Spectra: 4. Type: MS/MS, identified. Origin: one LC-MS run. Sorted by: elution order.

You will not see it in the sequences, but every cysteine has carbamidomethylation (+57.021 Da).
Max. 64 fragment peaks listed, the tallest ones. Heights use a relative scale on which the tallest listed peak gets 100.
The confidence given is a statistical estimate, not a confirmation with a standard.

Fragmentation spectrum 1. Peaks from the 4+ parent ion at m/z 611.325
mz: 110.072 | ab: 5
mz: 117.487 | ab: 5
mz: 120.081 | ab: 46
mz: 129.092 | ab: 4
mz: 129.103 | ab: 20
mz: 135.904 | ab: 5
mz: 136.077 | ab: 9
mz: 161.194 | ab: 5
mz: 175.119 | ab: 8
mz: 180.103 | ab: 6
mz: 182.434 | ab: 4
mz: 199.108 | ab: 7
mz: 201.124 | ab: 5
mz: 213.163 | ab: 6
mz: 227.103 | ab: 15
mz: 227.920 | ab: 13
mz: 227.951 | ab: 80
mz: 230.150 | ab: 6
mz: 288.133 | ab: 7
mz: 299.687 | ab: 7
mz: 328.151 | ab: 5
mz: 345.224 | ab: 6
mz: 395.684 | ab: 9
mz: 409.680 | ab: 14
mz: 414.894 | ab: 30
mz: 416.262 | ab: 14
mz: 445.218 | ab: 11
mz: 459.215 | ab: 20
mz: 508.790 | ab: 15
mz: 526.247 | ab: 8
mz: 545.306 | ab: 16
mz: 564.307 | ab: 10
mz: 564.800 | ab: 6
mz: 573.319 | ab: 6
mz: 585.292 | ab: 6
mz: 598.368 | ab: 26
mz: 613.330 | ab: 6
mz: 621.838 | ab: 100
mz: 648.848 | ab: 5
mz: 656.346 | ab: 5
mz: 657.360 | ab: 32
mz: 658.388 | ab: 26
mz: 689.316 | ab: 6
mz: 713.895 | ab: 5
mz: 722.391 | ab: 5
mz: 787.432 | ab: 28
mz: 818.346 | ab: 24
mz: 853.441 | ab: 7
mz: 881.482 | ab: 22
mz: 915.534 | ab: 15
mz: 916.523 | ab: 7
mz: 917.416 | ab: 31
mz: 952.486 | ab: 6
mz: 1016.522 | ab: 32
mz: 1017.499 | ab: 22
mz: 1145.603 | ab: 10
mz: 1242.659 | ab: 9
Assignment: LM(+15.99)QHYEVVLAPETKELEAVAR
Estimated confidence: near certain, 99%
Observed mass: 2441.271 Da
Ion assignments:
mz: 110.072 | ab: 5 | assignment: immonium H
mz: 117.487 | ab: 5 | assignment: unassigned
mz: 120.081 | ab: 46 | assignment: unassigned
mz: 129.092 | ab: 4 | assignment: unassigned
mz: 129.103 | ab: 20 | assignment: unassigned
mz: 135.904 | ab: 5 | assignment: unassigned
mz: 136.077 | ab: 9 | assignment: immonium Y
mz: 161.194 | ab: 5 | assignment: unassigned
mz: 175.119 | ab: 8 | assignment: y1
mz: 180.103 | ab: 6 | assignment: unassigned
mz: 182.434 | ab: 4 | assignment: unassigned
mz: 199.108 | ab: 7 | assignment: int. PE-CO
mz: 201.124 | ab: 5 | assignment: unassigned
mz: 213.163 | ab: 6 | assignment: unassigned
mz: 227.103 | ab: 15 | assignment: int. PE
mz: 227.920 | ab: 13 | assignment: unassigned
mz: 227.951 | ab: 80 | assignment: unassigned
mz: 230.150 | ab: 6 | assignment: int. TK
mz: 288.133 | ab: 7 | assignment: unassigned
mz: 299.687 | ab: 7 | assignment: unassigned
mz: 328.151 | ab: 5 | assignment: int. PET
mz: 345.224 | ab: 6 | assignment: y3
mz: 395.684 | ab: 9 | assignment: unassigned
mz: 409.680 | ab: 14 | assignment: b6²⁺
mz: 414.894 | ab: 30 | assignment: y11³⁺
mz: 416.262 | ab: 14 | assignment: y4
mz: 445.218 | ab: 11 | assignment: unassigned
mz: 459.215 | ab: 20 | assignment: b7²⁺
mz: 508.790 | ab: 15 | assignment: y9²⁺
mz: 526.247 | ab: 8 | assignment: b4
mz: 545.306 | ab: 16 | assignment: y5
mz: 564.307 | ab: 10 | assignment: y10-H2O²⁺
mz: 564.800 | ab: 6 | assignment: y10-NH3²⁺
mz: 573.319 | ab: 6 | assignment: y10²⁺
mz: 585.292 | ab: 6 | assignment: int. PETKE
mz: 598.368 | ab: 26 | assignment: unassigned
mz: 613.330 | ab: 6 | assignment: y11-NH3²⁺
mz: 621.838 | ab: 100 | assignment: y11²⁺
mz: 648.848 | ab: 5 | assignment: y12-NH3²⁺
mz: 656.346 | ab: 5 | assignment: unassigned
mz: 657.360 | ab: 32 | assignment: y12²⁺
mz: 658.388 | ab: 26 | assignment: y6
mz: 689.316 | ab: 6 | assignment: b5
mz: 713.895 | ab: 5 | assignment: y13²⁺
mz: 722.391 | ab: 5 | assignment: unassigned
mz: 787.432 | ab: 28 | assignment: y7
mz: 818.346 | ab: 24 | assignment: b6
mz: 853.441 | ab: 7 | assignment: unassigned
mz: 881.482 | ab: 22 | assignment: unassigned
mz: 915.534 | ab: 15 | assignment: y8
mz: 916.523 | ab: 7 | assignment: unassigned
mz: 917.416 | ab: 31 | assignment: b7
mz: 952.486 | ab: 6 | assignment: b8-CH4SO
mz: 1016.522 | ab: 32 | assignment: unassigned
mz: 1017.499 | ab: 22 | assignment: unassigned
mz: 1145.603 | ab: 10 | assignment: y10
mz: 1242.659 | ab: 9 | assignment: y11

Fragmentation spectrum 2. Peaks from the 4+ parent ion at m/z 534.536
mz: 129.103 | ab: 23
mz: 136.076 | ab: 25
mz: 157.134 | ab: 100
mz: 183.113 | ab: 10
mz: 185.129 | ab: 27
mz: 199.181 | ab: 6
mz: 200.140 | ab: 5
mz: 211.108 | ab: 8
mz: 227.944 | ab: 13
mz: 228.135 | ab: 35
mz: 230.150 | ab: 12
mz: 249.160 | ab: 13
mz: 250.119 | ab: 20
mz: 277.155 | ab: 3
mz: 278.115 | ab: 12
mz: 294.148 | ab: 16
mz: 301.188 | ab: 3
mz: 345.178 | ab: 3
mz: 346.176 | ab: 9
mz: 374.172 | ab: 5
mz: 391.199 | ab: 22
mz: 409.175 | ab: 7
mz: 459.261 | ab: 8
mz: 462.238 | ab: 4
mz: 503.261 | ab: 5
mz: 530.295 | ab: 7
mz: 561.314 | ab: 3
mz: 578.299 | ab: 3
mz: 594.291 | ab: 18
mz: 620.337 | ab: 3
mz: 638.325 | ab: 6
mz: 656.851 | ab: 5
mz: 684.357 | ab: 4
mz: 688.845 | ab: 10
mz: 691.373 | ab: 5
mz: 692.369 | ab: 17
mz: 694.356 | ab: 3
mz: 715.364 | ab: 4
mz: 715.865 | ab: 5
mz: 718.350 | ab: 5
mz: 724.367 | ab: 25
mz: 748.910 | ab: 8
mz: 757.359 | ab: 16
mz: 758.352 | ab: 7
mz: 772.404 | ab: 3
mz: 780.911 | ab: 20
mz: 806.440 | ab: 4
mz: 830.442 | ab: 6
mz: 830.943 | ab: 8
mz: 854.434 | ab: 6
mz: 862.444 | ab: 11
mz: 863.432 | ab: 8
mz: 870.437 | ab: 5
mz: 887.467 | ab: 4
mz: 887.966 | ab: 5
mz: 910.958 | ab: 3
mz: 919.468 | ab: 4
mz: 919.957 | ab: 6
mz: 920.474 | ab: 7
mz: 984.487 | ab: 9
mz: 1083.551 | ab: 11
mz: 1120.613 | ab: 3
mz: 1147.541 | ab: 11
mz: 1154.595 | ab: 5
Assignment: AILNYIATKYNLYGKDM(+15.99)K
Estimated confidence: near certain, 99%
From protein: Glutathione S-transferase (LOC101714852, G5BC72) | Observed mass: 2134.115 Da
Ion assignments:
mz: 129.103 | ab: 23 | assignment: y1-H2O
mz: 136.076 | ab: 25 | assignment: immonium Y
mz: 157.134 | ab: 100 | assignment: a2
mz: 183.113 | ab: 10 | assignment: unassigned
mz: 185.129 | ab: 27 | assignment: b2
mz: 199.181 | ab: 6 | assignment: unassigned
mz: 200.140 | ab: 5 | assignment: int. LN-CO
mz: 211.108 | ab: 8 | assignment: unassigned
mz: 227.944 | ab: 13 | assignment: unassigned
mz: 228.135 | ab: 35 | assignment: int. LN
mz: 230.150 | ab: 12 | assignment: y2-CH4SO
mz: 249.160 | ab: 13 | assignment: int. YI-CO
mz: 250.119 | ab: 20 | assignment: int. NY-CO
mz: 277.155 | ab: 3 | assignment: int. YI
mz: 278.115 | ab: 12 | assignment: int. NY
mz: 294.148 | ab: 16 | assignment: y2
mz: 301.188 | ab: 3 | assignment: int. ATK
mz: 345.178 | ab: 3 | assignment: y3-CH4SO
mz: 346.176 | ab: 9 | assignment: unassigned
mz: 374.172 | ab: 5 | assignment: unassigned
mz: 391.199 | ab: 22 | assignment: int. LNY
mz: 409.175 | ab: 7 | assignment: y3
mz: 459.261 | ab: 8 | assignment: unassigned
mz: 462.238 | ab: 4 | assignment: int. NYIA
mz: 503.261 | ab: 5 | assignment: unassigned
mz: 530.295 | ab: 7 | assignment: y5-CH4SO
mz: 561.314 | ab: 3 | assignment: unassigned
mz: 578.299 | ab: 3 | assignment: unassigned
mz: 594.291 | ab: 18 | assignment: y5
mz: 620.337 | ab: 3 | assignment: unassigned
mz: 638.325 | ab: 6 | assignment: y10²⁺
mz: 656.851 | ab: 5 | assignment: y11-CH4SO²⁺
mz: 684.357 | ab: 4 | assignment: unassigned
mz: 688.845 | ab: 10 | assignment: y11²⁺
mz: 691.373 | ab: 5 | assignment: unassigned
mz: 692.369 | ab: 17 | assignment: y12-CH4SO²⁺
mz: 694.356 | ab: 3 | assignment: unassigned
mz: 715.364 | ab: 4 | assignment: y12-H2O²⁺
mz: 715.865 | ab: 5 | assignment: y12-NH3²⁺
mz: 718.350 | ab: 5 | assignment: unassigned
mz: 724.367 | ab: 25 | assignment: y12²⁺
mz: 748.910 | ab: 8 | assignment: y13-CH4SO²⁺
mz: 757.359 | ab: 16 | assignment: y6
mz: 758.352 | ab: 7 | assignment: unassigned
mz: 772.404 | ab: 3 | assignment: y13-NH3²⁺
mz: 780.911 | ab: 20 | assignment: y13²⁺
mz: 806.440 | ab: 4 | assignment: y7-CH4SO
mz: 830.442 | ab: 6 | assignment: y14-CH4SO²⁺
mz: 830.943 | ab: 8 | assignment: y14-CH4SO²⁺ iso1
mz: 854.434 | ab: 6 | assignment: unassigned
mz: 862.444 | ab: 11 | assignment: y14²⁺
mz: 863.432 | ab: 8 | assignment: unassigned
mz: 870.437 | ab: 5 | assignment: y7
mz: 887.467 | ab: 4 | assignment: y15-CH4SO²⁺
mz: 887.966 | ab: 5 | assignment: y15-CH4SO²⁺ iso1
mz: 910.958 | ab: 3 | assignment: y15-NH3²⁺
mz: 919.468 | ab: 4 | assignment: y15²⁺
mz: 919.957 | ab: 6 | assignment: unassigned
mz: 920.474 | ab: 7 | assignment: unassigned
mz: 984.487 | ab: 9 | assignment: y8
mz: 1083.551 | ab: 11 | assignment: y9-CH4SO
mz: 1120.613 | ab: 3 | assignment: unassigned
mz: 1147.541 | ab: 11 | assignment: y9
mz: 1154.595 | ab: 5 | assignment: unassigned

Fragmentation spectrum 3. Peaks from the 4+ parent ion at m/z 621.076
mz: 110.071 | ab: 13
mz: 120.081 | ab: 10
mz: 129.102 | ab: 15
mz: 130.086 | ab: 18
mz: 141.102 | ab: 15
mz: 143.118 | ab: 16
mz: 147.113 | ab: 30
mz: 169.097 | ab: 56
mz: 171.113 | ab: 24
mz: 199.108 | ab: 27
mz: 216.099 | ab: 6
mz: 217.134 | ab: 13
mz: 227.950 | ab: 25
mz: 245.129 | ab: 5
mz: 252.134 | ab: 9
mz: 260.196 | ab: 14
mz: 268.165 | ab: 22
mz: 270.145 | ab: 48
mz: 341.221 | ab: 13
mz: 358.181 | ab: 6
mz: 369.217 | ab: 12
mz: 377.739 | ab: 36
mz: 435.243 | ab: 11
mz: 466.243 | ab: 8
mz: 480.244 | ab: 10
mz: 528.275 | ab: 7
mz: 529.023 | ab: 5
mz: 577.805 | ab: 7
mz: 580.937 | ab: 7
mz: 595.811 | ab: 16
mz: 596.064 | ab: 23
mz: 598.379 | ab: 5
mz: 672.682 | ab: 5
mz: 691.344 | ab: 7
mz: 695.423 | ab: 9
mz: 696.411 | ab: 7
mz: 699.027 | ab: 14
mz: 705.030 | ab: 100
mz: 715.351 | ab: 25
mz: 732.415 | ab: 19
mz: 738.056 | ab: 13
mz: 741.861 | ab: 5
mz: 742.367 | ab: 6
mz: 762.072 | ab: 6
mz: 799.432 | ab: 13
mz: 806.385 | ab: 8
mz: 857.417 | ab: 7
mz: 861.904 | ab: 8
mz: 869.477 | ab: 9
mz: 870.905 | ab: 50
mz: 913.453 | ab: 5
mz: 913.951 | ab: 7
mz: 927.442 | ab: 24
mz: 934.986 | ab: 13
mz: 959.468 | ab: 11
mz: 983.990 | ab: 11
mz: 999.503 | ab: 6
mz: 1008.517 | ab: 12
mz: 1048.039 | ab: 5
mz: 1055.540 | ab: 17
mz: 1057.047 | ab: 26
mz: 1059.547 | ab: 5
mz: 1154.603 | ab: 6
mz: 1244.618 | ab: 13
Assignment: TPAVPFAQRDPFVGEHTEEILK
Estimated confidence: near certain, 99%
From protein: Alpha-methylacyl-CoA racemase (AMACR, G5BQ98) | Observed mass: 2480.275 Da
Ion assignments:
mz: 110.071 | ab: 13 | assignment: immonium H
mz: 120.081 | ab: 10 | assignment: immonium F
mz: 129.102 | ab: 15 | assignment: y1-H2O
mz: 130.086 | ab: 18 | assignment: y1-NH3
mz: 141.102 | ab: 15 | assignment: int. PA-CO
mz: 143.118 | ab: 16 | assignment: unassigned
mz: 147.113 | ab: 30 | assignment: y1
mz: 169.097 | ab: 56 | assignment: int. PA
mz: 171.113 | ab: 24 | assignment: a2
mz: 199.108 | ab: 27 | assignment: b2
mz: 216.099 | ab: 6 | assignment: unassigned
mz: 217.134 | ab: 13 | assignment: int. PF-CO
mz: 227.950 | ab: 25 | assignment: unassigned
mz: 245.129 | ab: 5 | assignment: int. PF
mz: 252.134 | ab: 9 | assignment: b3-H2O
mz: 260.196 | ab: 14 | assignment: y2
mz: 268.165 | ab: 22 | assignment: int. PAV
mz: 270.145 | ab: 48 | assignment: b3
mz: 341.221 | ab: 13 | assignment: a4
mz: 358.181 | ab: 6 | assignment: unassigned
mz: 369.217 | ab: 12 | assignment: b4
mz: 377.739 | ab: 36 | assignment: unassigned
mz: 435.243 | ab: 11 | assignment: y7²⁺
mz: 466.243 | ab: 8 | assignment: unassigned
mz: 480.244 | ab: 10 | assignment: unassigned
mz: 528.275 | ab: 7 | assignment: y9²⁺
mz: 529.023 | ab: 5 | assignment: unassigned
mz: 577.805 | ab: 7 | assignment: y10²⁺
mz: 580.937 | ab: 7 | assignment: unassigned
mz: 595.811 | ab: 16 | assignment: y21⁴⁺
mz: 596.064 | ab: 23 | assignment: y21⁴⁺ iso1
mz: 598.379 | ab: 5 | assignment: unassigned
mz: 672.682 | ab: 5 | assignment: y17³⁺
mz: 691.344 | ab: 7 | assignment: y12-NH3²⁺
mz: 695.423 | ab: 9 | assignment: unassigned
mz: 696.411 | ab: 7 | assignment: unassigned
mz: 699.027 | ab: 14 | assignment: unassigned
mz: 705.030 | ab: 100 | assignment: y18³⁺
mz: 715.351 | ab: 25 | assignment: int. PFAQRD
mz: 732.415 | ab: 19 | assignment: y6
mz: 738.056 | ab: 13 | assignment: y19³⁺
mz: 741.861 | ab: 5 | assignment: unassigned
mz: 742.367 | ab: 6 | assignment: unassigned
mz: 762.072 | ab: 6 | assignment: unassigned
mz: 799.432 | ab: 13 | assignment: unassigned
mz: 806.385 | ab: 8 | assignment: unassigned
mz: 857.417 | ab: 7 | assignment: unassigned
mz: 861.904 | ab: 8 | assignment: unassigned
mz: 869.477 | ab: 9 | assignment: y7
mz: 870.905 | ab: 50 | assignment: unassigned
mz: 913.453 | ab: 5 | assignment: unassigned
mz: 913.951 | ab: 7 | assignment: unassigned
mz: 927.442 | ab: 24 | assignment: unassigned
mz: 934.986 | ab: 13 | assignment: y16²⁺
mz: 959.468 | ab: 11 | assignment: unassigned
mz: 983.990 | ab: 11 | assignment: unassigned
mz: 999.503 | ab: 6 | assignment: y17-H2O²⁺
mz: 1008.517 | ab: 12 | assignment: y17²⁺
mz: 1048.039 | ab: 5 | assignment: y18-H2O²⁺
mz: 1055.540 | ab: 17 | assignment: y9
mz: 1057.047 | ab: 26 | assignment: y18²⁺
mz: 1059.547 | ab: 5 | assignment: unassigned
mz: 1154.603 | ab: 6 | assignment: y10
mz: 1244.618 | ab: 13 | assignment: unassigned

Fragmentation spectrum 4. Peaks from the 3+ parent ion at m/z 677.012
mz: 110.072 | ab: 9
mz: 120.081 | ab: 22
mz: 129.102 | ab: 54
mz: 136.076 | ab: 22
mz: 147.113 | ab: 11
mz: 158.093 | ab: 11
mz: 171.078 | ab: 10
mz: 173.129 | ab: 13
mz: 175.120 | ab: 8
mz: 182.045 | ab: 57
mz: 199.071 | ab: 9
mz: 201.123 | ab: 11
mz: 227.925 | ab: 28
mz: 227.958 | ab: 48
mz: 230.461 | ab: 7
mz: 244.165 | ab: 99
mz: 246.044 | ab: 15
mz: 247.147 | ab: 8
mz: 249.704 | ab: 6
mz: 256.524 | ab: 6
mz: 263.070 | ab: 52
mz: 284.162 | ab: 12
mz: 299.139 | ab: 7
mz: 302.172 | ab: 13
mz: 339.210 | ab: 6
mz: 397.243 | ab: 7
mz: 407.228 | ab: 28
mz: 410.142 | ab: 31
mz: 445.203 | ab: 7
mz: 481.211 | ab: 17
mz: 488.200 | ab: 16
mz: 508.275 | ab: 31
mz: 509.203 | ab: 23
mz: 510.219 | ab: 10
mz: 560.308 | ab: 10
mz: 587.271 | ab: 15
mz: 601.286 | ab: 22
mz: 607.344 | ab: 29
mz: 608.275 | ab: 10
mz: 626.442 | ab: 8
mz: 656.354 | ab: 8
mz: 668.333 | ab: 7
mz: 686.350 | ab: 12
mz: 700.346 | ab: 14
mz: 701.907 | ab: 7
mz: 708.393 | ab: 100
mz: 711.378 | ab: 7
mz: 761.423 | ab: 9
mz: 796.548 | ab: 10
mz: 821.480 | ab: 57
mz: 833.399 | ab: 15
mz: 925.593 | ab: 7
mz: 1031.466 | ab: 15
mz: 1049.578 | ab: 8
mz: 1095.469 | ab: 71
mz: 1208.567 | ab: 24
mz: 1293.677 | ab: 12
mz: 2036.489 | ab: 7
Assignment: DM(+15.99)FVVKDEDIITVTYPK
Estimated confidence: near certain, 99%
From protein: Sulfotransferase (SULT2A1, G5AV23) | Observed mass: 2028.014 Da
Ion assignments:
mz: 110.072 | ab: 9 | assignment: unassigned
mz: 120.081 | ab: 22 | assignment: immonium F
mz: 129.102 | ab: 54 | assignment: y1-H2O
mz: 136.076 | ab: 22 | assignment: immonium Y
mz: 147.113 | ab: 11 | assignment: y1
mz: 158.093 | ab: 11 | assignment: unassigned
mz: 171.078 | ab: 10 | assignment: unassigned
mz: 173.129 | ab: 13 | assignment: int. TV-CO
mz: 175.120 | ab: 8 | assignment: unassigned
mz: 182.045 | ab: 57 | assignment: unassigned
mz: 199.071 | ab: 9 | assignment: b2-CH4SO
mz: 201.123 | ab: 11 | assignment: int. TV
mz: 227.925 | ab: 28 | assignment: unassigned
mz: 227.958 | ab: 48 | assignment: unassigned
mz: 230.461 | ab: 7 | assignment: unassigned
mz: 244.165 | ab: 99 | assignment: y2
mz: 246.044 | ab: 15 | assignment: unassigned
mz: 247.147 | ab: 8 | assignment: unassigned
mz: 249.704 | ab: 6 | assignment: unassigned
mz: 256.524 | ab: 6 | assignment: unassigned
mz: 263.070 | ab: 52 | assignment: b2
mz: 284.162 | ab: 12 | assignment: int. TVT-H2O
mz: 299.139 | ab: 7 | assignment: unassigned
mz: 302.172 | ab: 13 | assignment: int. TVT
mz: 339.210 | ab: 6 | assignment: unassigned
mz: 397.243 | ab: 7 | assignment: unassigned
mz: 407.228 | ab: 28 | assignment: y3
mz: 410.142 | ab: 31 | assignment: b3
mz: 445.203 | ab: 7 | assignment: unassigned
mz: 481.211 | ab: 17 | assignment: a4
mz: 488.200 | ab: 16 | assignment: int. KDED
mz: 508.275 | ab: 31 | assignment: y4
mz: 509.203 | ab: 23 | assignment: b4
mz: 510.219 | ab: 10 | assignment: unassigned
mz: 560.308 | ab: 10 | assignment: unassigned
mz: 587.271 | ab: 15 | assignment: unassigned
mz: 601.286 | ab: 22 | assignment: unassigned
mz: 607.344 | ab: 29 | assignment: y5
mz: 608.275 | ab: 10 | assignment: b5
mz: 626.442 | ab: 8 | assignment: unassigned
mz: 656.354 | ab: 8 | assignment: unassigned
mz: 668.333 | ab: 7 | assignment: unassigned
mz: 686.350 | ab: 12 | assignment: unassigned
mz: 700.346 | ab: 14 | assignment: unassigned
mz: 701.907 | ab: 7 | assignment: unassigned
mz: 708.393 | ab: 100 | assignment: y6
mz: 711.378 | ab: 7 | assignment: y12²⁺
mz: 761.423 | ab: 9 | assignment: unassigned
mz: 796.548 | ab: 10 | assignment: unassigned
mz: 821.480 | ab: 57 | assignment: y7
mz: 833.399 | ab: 15 | assignment: b7-H2O
mz: 925.593 | ab: 7 | assignment: unassigned
mz: 1031.466 | ab: 15 | assignment: b9-CH4SO
mz: 1049.578 | ab: 8 | assignment: y9
mz: 1095.469 | ab: 71 | assignment: b9
mz: 1208.567 | ab: 24 | assignment: b10
mz: 1293.677 | ab: 12 | assignment: y11
mz: 2036.489 | ab: 7 | assignment: unassigned

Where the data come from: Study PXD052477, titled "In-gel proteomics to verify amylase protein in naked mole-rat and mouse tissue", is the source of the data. Species listed for the study: Mus musculus and Heterocephalus glaber. For digestion, trypsin was used. MS2 spectra: HCD, acquired on Orbitrap Exploris 480.